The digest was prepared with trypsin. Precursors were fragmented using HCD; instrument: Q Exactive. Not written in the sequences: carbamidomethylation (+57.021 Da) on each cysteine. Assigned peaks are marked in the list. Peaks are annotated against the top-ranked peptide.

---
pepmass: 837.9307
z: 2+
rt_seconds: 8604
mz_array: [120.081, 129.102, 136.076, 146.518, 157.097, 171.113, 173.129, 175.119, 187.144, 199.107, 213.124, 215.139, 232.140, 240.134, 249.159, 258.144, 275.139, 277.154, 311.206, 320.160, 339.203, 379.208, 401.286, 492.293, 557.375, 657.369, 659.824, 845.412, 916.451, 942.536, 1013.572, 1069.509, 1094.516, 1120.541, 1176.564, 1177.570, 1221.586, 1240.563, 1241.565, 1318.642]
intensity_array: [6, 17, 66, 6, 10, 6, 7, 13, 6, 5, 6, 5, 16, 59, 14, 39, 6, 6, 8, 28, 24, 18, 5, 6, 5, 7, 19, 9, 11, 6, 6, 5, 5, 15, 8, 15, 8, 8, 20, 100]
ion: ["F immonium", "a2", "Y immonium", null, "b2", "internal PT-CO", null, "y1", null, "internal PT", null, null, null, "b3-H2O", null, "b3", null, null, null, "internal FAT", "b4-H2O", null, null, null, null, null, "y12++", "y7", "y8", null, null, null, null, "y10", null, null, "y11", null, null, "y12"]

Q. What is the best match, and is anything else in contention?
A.
  GVTVPTGFATTAYAYR (very high)

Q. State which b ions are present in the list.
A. b2 and b3.

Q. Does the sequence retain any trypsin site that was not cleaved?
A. None.

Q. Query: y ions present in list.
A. y1, y7, y8, y10, y11 and y12.

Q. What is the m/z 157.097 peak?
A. It is b2 at m/z 157.097: the first 2 residues (GV), charge 1+.